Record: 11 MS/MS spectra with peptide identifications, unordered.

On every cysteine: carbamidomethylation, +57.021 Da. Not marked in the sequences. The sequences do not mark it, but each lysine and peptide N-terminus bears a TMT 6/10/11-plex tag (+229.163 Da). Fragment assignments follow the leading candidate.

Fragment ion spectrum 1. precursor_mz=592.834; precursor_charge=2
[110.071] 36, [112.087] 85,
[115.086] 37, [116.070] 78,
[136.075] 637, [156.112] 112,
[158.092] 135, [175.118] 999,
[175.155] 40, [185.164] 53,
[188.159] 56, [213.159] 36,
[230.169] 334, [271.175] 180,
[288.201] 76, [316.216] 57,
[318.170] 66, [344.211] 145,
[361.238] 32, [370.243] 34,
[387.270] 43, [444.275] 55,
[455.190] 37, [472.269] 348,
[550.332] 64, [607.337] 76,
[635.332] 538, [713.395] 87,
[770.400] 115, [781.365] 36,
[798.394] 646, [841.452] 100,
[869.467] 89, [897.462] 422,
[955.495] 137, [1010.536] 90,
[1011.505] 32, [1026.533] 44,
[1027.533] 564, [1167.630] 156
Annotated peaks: 112.087 imm(R-NH3), 136.075 imm(Y), 158.092 y1-NH3, 175.118 y1, 185.164 internal VI-CO, 213.159 internal VI, 230.169 intact tag, 271.175 y2-NH3, 288.201 y2, 316.216 a1, 344.211 b1, 370.243 y3-NH3, 387.270 y3, 444.275 a2, 455.190 internal QYY, 472.269 b2, 550.332 y4, 607.337 a3, 635.332 b3, 713.395 y5, 770.400 a4, 781.365 b4-NH3, 798.394 b4, 841.452 y6, 869.467 a5, 897.462 b5
Leading candidate: NQYYVIR (99%)

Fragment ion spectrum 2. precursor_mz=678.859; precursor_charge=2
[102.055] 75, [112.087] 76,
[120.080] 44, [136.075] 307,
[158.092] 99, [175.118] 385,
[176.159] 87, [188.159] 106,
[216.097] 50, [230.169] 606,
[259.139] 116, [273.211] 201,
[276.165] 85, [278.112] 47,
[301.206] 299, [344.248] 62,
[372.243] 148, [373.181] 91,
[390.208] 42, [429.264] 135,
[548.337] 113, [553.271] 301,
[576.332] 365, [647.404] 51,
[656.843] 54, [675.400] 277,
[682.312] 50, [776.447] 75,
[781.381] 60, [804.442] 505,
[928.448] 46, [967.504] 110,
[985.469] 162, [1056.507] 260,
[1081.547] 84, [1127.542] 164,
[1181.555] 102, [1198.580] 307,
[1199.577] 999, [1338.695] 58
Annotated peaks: 102.055 imm(E), 112.087 imm(R-NH3), 120.080 imm(F), 136.075 imm(Y), 158.092 y1-NH3, 175.118 y1, 216.097 internal NT, 230.169 intact tag, 259.139 y2-NH3, 273.211 a1, 276.165 y2, 278.112 internal YN, 301.206 b1, 344.248 a2, 372.243 b2, 373.181 y3-NH3, 390.208 y3, 429.264 b3, 548.337 a4, 553.271 y4, 576.332 b4, 647.404 a5, 675.400 b5, 682.312 y5, 776.447 a6, 781.381 y6, 804.442 b6, 928.448 y7, 967.504 b7, 985.469 y8, 1056.507 y9, 1081.547 b8
Leading candidate: AAGFVEYNTR (99%)

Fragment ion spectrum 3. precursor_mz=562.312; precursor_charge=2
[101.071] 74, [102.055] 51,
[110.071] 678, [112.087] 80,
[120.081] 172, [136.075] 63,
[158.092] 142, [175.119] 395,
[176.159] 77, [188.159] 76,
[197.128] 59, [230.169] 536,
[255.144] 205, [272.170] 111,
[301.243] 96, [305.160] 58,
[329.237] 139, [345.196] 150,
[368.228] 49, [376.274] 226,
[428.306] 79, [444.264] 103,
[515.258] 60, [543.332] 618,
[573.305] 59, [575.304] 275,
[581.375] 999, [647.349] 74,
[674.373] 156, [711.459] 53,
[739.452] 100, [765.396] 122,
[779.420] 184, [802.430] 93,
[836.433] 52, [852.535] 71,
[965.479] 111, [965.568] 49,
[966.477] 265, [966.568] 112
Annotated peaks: 101.071 imm(Q), 112.087 imm(R-NH3), 120.081 imm(F), 158.092 y1-NH3, 175.119 y1, 230.169 intact tag, 305.160 y2-NH3, 345.196 b1, 444.264 b2, 575.304 b3, 674.373 b4, 779.420 y6, 802.430 b5
Leading candidate: DVMVQFR (99%)

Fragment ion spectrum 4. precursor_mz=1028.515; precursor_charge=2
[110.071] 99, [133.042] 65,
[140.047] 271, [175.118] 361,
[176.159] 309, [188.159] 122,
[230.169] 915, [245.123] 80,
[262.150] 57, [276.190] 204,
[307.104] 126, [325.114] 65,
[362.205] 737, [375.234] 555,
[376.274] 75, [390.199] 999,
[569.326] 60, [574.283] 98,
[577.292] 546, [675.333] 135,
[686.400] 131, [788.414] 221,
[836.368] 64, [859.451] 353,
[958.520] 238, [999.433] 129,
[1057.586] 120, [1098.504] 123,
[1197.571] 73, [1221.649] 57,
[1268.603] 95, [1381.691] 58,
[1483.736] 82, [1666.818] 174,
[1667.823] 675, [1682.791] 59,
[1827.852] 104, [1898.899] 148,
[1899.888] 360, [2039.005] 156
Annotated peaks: 133.042 imm(C(cam)), 175.118 y1, 230.169 intact tag, 245.123 y2-NH3, 262.150 y2, 362.205 a1, 375.234 y3, 390.199 b1, 569.326 internal PSTLAV, 574.283 b3, 577.292 y5, 675.333 b4, 788.414 b5, 836.368 y8, 859.451 b6, 958.520 b7, 999.433 y9, 1057.586 b8, 1098.504 y10, 1197.571 y11, 1268.603 y12, 1381.691 y13, 1666.818 y16
Leading candidate: CPSTLAVVYSGDSDLSR (99%)

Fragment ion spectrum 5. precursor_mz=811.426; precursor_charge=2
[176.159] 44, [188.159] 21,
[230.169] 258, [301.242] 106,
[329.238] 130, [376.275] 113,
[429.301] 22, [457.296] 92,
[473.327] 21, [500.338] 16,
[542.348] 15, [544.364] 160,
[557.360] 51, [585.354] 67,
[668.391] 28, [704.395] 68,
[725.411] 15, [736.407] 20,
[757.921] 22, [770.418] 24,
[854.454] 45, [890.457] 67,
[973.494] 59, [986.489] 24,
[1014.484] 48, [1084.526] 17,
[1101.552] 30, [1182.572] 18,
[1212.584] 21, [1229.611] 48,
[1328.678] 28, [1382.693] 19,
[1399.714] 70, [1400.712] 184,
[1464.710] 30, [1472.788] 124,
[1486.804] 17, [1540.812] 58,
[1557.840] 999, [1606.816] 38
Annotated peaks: 230.169 intact tag, 301.242 a1, 329.238 b1, 376.275 y1, 429.301 a2, 457.296 b2, 544.364 y3, 557.360 a3, 585.354 b3, 668.391 b4-CH4SO, 704.395 y4, 725.411 b5-CH4SO, 854.454 b6-CH4SO, 890.457 y6, 973.494 y7-CH4SO, 1014.484 b7-CH4SO, 1101.552 y8-CH4SO, 1182.572 b9-CH4SO, 1229.611 y9-CH4SO
Leading candidate: VQQM[Oxidation]GECPAK (99%)

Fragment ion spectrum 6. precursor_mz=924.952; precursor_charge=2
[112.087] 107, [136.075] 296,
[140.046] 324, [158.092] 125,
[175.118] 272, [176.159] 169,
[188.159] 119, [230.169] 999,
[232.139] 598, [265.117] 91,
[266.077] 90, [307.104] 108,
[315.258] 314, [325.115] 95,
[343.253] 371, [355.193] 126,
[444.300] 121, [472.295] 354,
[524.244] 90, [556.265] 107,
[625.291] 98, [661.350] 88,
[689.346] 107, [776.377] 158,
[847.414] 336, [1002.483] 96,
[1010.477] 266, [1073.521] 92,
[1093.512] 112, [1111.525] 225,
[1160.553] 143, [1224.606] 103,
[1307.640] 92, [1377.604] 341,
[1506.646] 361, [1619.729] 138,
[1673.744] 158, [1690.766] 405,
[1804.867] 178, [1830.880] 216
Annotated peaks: 112.087 imm(R-NH3), 136.075 imm(Y), 158.092 y1-NH3, 175.118 y1, 230.169 intact tag, 232.139 y2, 265.117 internal YT, 315.258 a1, 343.253 b1, 444.300 a2, 472.295 b2, 524.244 y4, 625.291 y5, 661.350 a4, 689.346 b4, 776.377 b5, 847.414 b6, 1002.483 y8, 1010.477 b7, 1073.521 y9, 1093.512 b8-H2O, 1111.525 b8, 1160.553 y10, 1224.606 b9, 1307.640 b10-H2O, 1377.604 y12, 1506.646 y13
Leading candidate: LEGCSAYTLTYEGR (99%)

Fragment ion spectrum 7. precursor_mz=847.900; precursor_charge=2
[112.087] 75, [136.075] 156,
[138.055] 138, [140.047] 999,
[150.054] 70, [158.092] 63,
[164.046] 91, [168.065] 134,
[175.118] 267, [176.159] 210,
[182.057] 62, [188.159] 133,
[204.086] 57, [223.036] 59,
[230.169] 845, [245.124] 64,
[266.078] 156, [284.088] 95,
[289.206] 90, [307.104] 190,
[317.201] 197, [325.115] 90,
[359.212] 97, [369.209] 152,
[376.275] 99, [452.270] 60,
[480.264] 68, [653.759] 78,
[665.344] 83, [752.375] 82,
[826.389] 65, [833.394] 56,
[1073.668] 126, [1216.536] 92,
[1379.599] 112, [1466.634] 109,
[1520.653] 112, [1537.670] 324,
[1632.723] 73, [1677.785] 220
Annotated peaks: 112.087 imm(R-NH3), 136.075 imm(Y), 158.092 y1-NH3, 175.118 y1, 230.169 intact tag, 245.124 y2-NH3, 289.206 a1, 317.201 b1, 452.270 a2, 480.264 b2, 665.344 b4, 752.375 b5
Leading candidate: SYGQSWSSYGTSR (90%)

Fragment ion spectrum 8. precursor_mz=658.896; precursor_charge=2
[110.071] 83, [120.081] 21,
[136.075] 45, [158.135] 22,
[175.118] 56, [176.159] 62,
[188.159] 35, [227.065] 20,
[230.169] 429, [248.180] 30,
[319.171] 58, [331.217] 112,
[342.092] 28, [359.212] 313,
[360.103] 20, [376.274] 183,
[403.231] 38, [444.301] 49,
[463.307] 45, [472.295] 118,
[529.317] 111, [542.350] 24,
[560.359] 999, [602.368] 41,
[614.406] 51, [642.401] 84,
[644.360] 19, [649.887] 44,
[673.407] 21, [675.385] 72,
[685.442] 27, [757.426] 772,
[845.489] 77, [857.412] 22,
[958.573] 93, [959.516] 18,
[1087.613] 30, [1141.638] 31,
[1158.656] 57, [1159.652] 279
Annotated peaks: 230.169 intact tag, 331.217 a1, 359.212 b1, 376.274 y1, 444.301 a2, 463.307 y2, 472.295 b2, 529.317 b3, 542.350 y3-H2O, 560.359 y3, 614.406 a4, 642.401 b4, 649.887 prec-H2O^2+, 675.385 y4, 757.426 b5, 845.489 y6, 958.573 y7
Leading candidate: ELGLDPSK (99%)

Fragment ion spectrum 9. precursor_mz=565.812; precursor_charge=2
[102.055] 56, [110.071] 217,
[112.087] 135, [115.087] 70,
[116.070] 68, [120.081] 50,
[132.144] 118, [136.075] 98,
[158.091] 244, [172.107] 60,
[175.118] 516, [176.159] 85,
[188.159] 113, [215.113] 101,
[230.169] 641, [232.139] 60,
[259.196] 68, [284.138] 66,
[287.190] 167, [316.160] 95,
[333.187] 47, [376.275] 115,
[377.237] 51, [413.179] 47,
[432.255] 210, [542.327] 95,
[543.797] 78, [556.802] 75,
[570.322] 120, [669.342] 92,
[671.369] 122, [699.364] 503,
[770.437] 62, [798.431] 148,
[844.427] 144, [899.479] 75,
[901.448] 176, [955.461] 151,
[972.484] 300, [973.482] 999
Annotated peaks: 102.055 imm(E), 112.087 imm(R-NH3), 158.091 y1-NH3, 175.118 y1, 215.113 y2-NH3, 230.169 intact tag, 232.139 y2, 259.196 a1, 284.138 internal PW, 287.190 b1, 316.160 y3-NH3, 333.187 y3, 413.179 internal PWE, 432.255 y4, 542.327 a3, 556.802 prec-H2O^2+, 570.322 b3, 671.369 a4, 699.364 b4, 770.437 a5, 798.431 b5, 844.427 y7, 899.479 b6
Leading candidate: GPWEVTGR (99%)

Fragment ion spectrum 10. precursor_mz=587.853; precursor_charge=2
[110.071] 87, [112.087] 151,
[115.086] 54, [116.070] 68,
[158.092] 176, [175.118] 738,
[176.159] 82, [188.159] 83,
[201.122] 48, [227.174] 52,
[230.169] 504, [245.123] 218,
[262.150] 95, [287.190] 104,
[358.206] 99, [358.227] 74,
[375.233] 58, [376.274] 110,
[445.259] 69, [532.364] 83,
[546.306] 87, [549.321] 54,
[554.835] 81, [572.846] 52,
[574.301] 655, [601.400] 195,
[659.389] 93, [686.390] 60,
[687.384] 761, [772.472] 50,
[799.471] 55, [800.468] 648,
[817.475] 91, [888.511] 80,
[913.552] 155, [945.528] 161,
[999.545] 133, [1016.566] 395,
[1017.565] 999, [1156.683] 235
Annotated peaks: 112.087 imm(R-NH3), 158.092 y1-NH3, 175.118 y1, 201.122 internal LS, 227.174 internal IL, 230.169 intact tag, 245.123 y2-NH3, 262.150 y2, 287.190 b1, 358.206 y3-NH3, 358.227 b2, 375.233 y3, 445.259 b3, 546.306 a4, 574.301 b4, 601.400 y5, 659.389 a5, 687.384 b5, 772.472 a6, 799.471 y7-H2O, 800.468 b6, 817.475 y7, 888.511 y8, 913.552 b7
Leading candidate: GASEILLSR (99%)

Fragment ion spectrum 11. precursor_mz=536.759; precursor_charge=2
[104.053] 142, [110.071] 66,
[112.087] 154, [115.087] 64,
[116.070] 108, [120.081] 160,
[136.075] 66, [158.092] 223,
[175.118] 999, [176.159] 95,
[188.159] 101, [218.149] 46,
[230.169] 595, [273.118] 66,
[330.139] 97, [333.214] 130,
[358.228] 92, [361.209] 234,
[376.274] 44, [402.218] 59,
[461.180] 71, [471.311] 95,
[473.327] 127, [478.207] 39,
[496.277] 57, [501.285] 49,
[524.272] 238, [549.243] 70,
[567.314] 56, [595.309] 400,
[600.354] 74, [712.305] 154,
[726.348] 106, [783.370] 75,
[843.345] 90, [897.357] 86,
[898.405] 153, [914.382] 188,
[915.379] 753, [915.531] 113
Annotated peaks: 104.053 imm(M), 112.087 imm(R-NH3), 136.075 imm(Y), 158.092 y1-NH3, 175.118 y1, 230.169 intact tag, 273.118 y2-NH3, 330.139 y3-NH3, 333.214 a1, 361.209 b1, 461.180 y4-NH3, 478.207 y4, 496.277 a2, 524.272 b2, 549.243 y5, 567.314 a3, 595.309 b3, 712.305 y6, 726.348 b4, 783.370 b5, 898.405 b6
Leading candidate: MYAMGDR (99%)

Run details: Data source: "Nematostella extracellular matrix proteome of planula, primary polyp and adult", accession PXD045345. The specimen is from Nematostella vectensis. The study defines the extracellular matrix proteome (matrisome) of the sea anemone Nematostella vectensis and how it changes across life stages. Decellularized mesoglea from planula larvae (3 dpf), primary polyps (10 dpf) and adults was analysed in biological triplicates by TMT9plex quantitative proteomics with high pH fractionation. Proteins were digested with trypsin. Instrument used: Q Exactive.